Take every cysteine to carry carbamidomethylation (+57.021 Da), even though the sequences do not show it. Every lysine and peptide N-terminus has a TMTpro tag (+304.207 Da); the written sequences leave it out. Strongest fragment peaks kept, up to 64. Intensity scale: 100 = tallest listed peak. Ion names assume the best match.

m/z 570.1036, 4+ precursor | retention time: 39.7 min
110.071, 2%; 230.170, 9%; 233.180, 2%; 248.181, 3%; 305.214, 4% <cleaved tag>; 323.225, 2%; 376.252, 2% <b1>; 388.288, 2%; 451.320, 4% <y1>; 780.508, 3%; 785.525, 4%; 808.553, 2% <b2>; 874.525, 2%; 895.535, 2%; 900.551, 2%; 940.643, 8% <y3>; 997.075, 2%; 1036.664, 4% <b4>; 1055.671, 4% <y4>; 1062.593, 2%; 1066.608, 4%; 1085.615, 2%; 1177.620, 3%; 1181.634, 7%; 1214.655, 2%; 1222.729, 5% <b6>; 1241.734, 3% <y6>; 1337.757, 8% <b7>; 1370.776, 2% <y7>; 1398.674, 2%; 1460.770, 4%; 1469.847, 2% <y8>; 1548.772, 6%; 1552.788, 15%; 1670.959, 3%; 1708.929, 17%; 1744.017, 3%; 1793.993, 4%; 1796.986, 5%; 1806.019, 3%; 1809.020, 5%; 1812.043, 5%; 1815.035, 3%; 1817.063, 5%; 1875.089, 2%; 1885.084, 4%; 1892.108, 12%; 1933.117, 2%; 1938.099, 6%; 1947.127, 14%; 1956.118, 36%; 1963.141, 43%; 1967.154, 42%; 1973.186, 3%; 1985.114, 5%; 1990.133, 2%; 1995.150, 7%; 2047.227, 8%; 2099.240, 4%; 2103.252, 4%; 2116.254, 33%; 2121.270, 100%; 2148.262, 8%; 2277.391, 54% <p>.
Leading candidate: AKVEADDGKK
How sure: high, 90%
Modified residues: only the fixed ones
Molecular formula: C76[13C]28H177N17[15N]8O29
Theoretical neutral mass: 2276.3846 Da
Error: +0.3 ppm
Intensity explained: 18%
Bond coverage: 7 of 9
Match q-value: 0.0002
Protein match: CD2-associated protein (Cd2ap, F1LRS8)
Measured neutral mass: 2276.385 Da

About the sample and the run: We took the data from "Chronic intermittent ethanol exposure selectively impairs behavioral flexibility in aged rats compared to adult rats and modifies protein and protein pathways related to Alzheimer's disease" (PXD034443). Taxon: Rattus norvegicus. Experimental condition: material: hippocampus; time: young adult (8 weeks old at start); tmt mix: ethanol gavage and water gavage rats; fraction: 8. The proteins underwent trypsin digestion. Recorded on Q Exactive HF.